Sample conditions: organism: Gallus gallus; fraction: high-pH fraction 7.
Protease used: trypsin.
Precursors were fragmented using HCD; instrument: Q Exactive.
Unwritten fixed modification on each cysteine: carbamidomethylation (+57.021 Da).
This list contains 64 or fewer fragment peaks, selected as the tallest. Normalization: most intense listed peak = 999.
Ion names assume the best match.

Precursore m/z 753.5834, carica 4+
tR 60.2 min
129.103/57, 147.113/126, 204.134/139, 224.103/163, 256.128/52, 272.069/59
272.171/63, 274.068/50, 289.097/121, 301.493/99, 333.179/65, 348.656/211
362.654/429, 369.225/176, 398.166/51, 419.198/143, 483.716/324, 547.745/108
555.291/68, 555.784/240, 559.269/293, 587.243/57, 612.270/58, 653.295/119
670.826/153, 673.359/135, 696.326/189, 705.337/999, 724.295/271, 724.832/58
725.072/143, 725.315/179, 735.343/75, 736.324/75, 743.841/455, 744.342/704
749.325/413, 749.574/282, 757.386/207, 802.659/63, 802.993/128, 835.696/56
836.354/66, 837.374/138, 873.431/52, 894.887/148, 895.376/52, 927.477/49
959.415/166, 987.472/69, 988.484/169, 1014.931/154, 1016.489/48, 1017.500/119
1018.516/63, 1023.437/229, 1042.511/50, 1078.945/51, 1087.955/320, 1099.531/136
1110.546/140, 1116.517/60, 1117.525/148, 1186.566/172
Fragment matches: b6++ (362.65), p-NH3++++ (749.33), b8++ (483.72), y18++ (1087.96), p-NH3++++ isotope (749.57), b6 (724.30), y17++ (1023.44), y16++ (959.42), y17-NH3++ (1014.93), y15++ (894.89), b7++ (419.20), y2 (204.13), b7 (837.37), b19+++ isotope (802.99), y1 (147.11), b9++ (547.75), b19+++ (802.66), b10++ (612.27), b5 (587.24), y1-H2O (129.10), b20+++ (835.70), y18-H2O++ (1078.95)
Peptide call: DREEGHIEQEDEEEEREHEVMTAGK
ID confidence: 90%
Competing matches: none
Molecular formula: C120H187N37O52S
Intensity explained: 37%
Cleavages seen: 10 of 24
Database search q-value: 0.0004
From protein: HECT-type E3 ubiquitin transferase (HERC1, A0A8V1A1N8)
Position in protein: 1360-1384
Neutral mass: 3010.304 Da
Residues whose order the peaks leave open: D1-G5, D11-E19, M21-A23